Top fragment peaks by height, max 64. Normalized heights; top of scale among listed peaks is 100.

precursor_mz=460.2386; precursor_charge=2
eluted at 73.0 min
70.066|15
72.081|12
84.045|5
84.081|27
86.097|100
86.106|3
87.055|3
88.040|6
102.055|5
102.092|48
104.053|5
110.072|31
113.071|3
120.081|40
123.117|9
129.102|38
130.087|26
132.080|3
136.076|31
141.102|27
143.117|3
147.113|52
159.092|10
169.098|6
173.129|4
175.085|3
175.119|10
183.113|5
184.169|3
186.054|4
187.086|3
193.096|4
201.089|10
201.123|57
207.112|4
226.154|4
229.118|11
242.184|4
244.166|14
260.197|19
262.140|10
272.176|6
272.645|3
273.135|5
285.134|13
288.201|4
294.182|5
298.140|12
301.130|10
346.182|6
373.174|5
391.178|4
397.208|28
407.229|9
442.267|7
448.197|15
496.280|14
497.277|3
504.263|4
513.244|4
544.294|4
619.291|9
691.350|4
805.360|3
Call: DLFHYPK [98%]
Modified residues: none
Calculated monoisotopic mass: 918.4600 Da
Matched intensity: 61%
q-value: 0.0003
Protein's organism: Caenorhabditis elegans
Observed mass: 918.463 Da
Order taken from the database: D1-L2
Fragment assignments: {"imm. L/I": 86.097, "a2": 201.123, "y1": 147.113, "imm. F": 120.081, "y1-H2O": 129.102, "imm. Y": 136.076, "imm. H": 110.072, "imm. K-NH3": 84.081, "y1-NH3": 130.087, "internal-FHY": 448.197, "imm. P": 70.066, "y2": 244.166, "internal-FH": 285.134, "b2": 229.118, "internal-HY": 301.130, "y3": 407.229, "y5++": 346.182, "a1": 88.040, "internal-HY-CO": 273.135, "y2-H2O": 226.154, "y5": 691.350, "b4": 513.244, "y4++": 272.645}

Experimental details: Species in the dataset: Caenorhabditis elegans and Homo sapiens. Proteolysis was carried out with trypsin. These are HCD spectra acquired on Q Exactive HF.